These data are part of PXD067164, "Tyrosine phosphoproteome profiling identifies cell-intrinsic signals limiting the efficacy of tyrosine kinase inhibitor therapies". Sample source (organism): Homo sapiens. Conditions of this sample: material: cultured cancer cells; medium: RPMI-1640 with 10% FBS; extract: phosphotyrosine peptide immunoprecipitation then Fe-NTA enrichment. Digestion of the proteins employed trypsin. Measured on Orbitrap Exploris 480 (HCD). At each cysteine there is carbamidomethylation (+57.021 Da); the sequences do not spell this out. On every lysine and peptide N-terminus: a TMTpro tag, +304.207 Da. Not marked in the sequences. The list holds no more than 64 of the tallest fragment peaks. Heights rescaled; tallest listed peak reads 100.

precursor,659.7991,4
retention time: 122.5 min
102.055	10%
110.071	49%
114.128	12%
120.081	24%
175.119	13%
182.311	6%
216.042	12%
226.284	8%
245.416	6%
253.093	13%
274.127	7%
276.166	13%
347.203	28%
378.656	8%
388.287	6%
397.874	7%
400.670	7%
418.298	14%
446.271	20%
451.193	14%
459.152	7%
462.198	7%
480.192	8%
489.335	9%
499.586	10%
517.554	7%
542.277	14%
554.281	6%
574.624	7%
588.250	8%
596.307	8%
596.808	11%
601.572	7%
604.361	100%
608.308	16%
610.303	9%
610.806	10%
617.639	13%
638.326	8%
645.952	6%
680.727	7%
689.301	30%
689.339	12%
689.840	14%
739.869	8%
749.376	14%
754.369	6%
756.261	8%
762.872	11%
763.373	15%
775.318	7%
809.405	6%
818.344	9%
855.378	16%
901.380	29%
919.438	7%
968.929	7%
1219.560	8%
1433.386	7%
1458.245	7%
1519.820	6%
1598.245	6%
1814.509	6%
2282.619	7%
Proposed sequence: IADPEHDHTGFLT(+79.97)EY(+79.97)VATR
ID confidence: confident
PTMs: phosphorylation on T13 and phosphorylation on Y15; Calculated mass: 2635.1682 Da; Protein match: Mitogen-activated protein kinase 3 (MAPK3, P27361); Taxon: Homo sapiens; Precursor neutral mass: 2635.167 Da
Fragment annotation: 604.361 is b3, 110.071 is Imm-H, 689.301 is y5, 901.380 is y7-98, 347.203 is y3, 120.081 is Imm-F, 446.271 is y4, 763.373 is b11^2 13C, 418.298 is b1, 451.193 is y7-98^2, 689.840 is b10^2 13C, 276.166 is y2, 253.093 is int(HD), 175.119 is y1, 216.042 is Imm-Y(ph), 689.339 is b10^2, 762.872 is b11^2, 610.806 is b8^2 13C, 102.055 is Imm-E, 489.335 is b2, 610.303 is b8^2, 818.344 is y6, 400.670 is y6-18^2